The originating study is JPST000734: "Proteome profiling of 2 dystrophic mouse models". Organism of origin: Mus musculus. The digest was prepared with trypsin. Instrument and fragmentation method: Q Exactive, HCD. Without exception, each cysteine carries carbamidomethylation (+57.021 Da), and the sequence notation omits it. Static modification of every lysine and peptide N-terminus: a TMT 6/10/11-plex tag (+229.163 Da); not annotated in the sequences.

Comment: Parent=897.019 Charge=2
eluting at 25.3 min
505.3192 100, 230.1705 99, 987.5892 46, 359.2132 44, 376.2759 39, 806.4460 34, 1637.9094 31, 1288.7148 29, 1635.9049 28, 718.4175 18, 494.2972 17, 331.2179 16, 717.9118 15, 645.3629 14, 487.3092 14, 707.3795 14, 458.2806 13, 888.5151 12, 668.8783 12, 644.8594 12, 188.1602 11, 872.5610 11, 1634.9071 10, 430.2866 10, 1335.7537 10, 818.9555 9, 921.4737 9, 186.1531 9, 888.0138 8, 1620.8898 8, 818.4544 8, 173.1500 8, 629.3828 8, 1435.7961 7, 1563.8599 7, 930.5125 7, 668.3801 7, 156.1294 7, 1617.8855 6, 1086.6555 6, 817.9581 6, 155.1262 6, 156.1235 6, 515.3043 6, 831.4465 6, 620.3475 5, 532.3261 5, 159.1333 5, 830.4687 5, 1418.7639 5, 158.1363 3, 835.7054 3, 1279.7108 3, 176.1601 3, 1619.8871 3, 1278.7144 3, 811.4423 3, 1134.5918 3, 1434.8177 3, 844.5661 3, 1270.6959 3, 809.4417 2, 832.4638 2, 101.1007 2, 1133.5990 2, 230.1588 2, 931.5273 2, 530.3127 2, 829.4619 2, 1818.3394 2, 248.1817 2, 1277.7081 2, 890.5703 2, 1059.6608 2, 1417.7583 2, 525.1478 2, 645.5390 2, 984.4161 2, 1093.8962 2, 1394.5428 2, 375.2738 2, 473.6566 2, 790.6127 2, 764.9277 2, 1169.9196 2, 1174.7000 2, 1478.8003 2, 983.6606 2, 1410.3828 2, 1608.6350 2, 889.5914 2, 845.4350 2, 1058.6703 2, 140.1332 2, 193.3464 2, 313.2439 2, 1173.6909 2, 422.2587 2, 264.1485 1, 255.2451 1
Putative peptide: EVGKDVSDEK, near certain
Mods: only the fixed ones | Elemental formula: C69[13C]12H136N15[15N]3O26 | Source protein: Citrate synthase, mitochondrial (Cs, Q9CZU6) | Protein positions: 318-327 | Taxon: Mus musculus
Matched peaks: y2 at 505.32 | cleaved tag at 230.17 | b5 at 987.59 | b1 at 359.21 | y1 at 376.28 | y5 at 806.45 | b8 at 1288.71 | y9²⁺ iso1 at 718.42 | b5²⁺ at 494.30 | a1 at 331.22 | y9²⁺ at 717.91 | b8²⁺ iso1 at 645.36 | a3 at 487.31 | y4 at 707.38 | b2 at 458.28 | precursor-H2O²⁺ iso1 at 888.52 | b8²⁺ at 644.86 | b4 at 872.56 | a2 at 430.29 | y8 at 1335.75 | y6 at 921.47 | precursor-H2O²⁺ at 888.01 | internal VGKD at 629.38 | y8²⁺ at 668.38 | b6 at 1086.66 | b3 at 515.30 | y3 at 620.35 | y9 at 1434.82 | a4 at 844.57 | b8-H2O at 1270.70 | internal GKD at 530.31 | b9 at 1417.76 | b7 iso1 at 1174.70 | b7 at 1173.69